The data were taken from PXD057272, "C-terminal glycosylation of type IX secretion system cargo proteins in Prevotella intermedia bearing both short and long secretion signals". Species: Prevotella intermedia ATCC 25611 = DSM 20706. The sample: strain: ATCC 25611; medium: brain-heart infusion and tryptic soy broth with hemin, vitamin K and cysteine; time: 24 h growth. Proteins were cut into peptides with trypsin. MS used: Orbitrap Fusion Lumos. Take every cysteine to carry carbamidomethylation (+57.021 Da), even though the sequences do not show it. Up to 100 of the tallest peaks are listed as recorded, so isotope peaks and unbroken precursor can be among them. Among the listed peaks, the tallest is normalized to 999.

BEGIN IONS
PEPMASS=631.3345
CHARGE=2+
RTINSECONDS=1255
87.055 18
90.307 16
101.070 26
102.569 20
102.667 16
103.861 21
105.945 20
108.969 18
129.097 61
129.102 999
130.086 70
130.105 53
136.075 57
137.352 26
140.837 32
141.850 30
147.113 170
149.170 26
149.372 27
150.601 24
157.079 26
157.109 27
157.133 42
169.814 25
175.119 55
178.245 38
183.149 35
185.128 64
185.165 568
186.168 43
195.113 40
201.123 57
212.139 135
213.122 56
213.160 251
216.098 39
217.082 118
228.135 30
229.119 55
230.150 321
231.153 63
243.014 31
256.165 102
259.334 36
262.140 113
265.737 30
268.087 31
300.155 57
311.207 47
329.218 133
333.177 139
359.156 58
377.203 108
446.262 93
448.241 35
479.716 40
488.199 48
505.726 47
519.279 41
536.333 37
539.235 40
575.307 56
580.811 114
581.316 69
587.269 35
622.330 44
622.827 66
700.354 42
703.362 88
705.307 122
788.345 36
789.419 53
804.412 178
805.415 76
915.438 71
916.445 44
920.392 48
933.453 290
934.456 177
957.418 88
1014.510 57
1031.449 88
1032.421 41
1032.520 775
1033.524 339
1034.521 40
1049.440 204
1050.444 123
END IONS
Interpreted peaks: 147.11 [y1], 262.14 [y2], 333.18 [y3], 446.26 [y4], 575.31 [y5], 703.36 [y6], 804.41 [y7], 933.45 [y8], 1032.52 [y9], 580.81 [y10^2], 230.15 [b2], 329.22 [b3], 129.10 [y1-H2O], 130.09 [y1-NH3], 915.44 [y8-H2O], 1014.51 [y9-H2O], 212.14 [b2-H2O], 213.12 [b2-NH3], 311.21 [b3-H2O], 622.33 [precursor-H2O^2], 622.83 [precursor-NH3^2], 157.13 [int(IA-CO)], 185.13 [int(IA)], 201.12 [int(VE-CO)], 229.12 [int(VE)], 300.16 [int(IAD)], 359.16 [int(ETQ)], 488.20 [int(ETQE)], 101.07 [immonium Q], 130.11 [y1-H2O+i], 231.15 [b2+i], 581.32 [y10^2+i], 805.42 [y7+i], 916.45 [y8-H2O+i], 934.46 [y8+i], 1033.52 [y9+i], 1034.52 [y9+2i]
Putative peptide: TKVETQEIADK [almost certain, 99%]
Chemical formula: C53H92N14O21; Matched intensity: 63%; Bond coverage: 10 of 10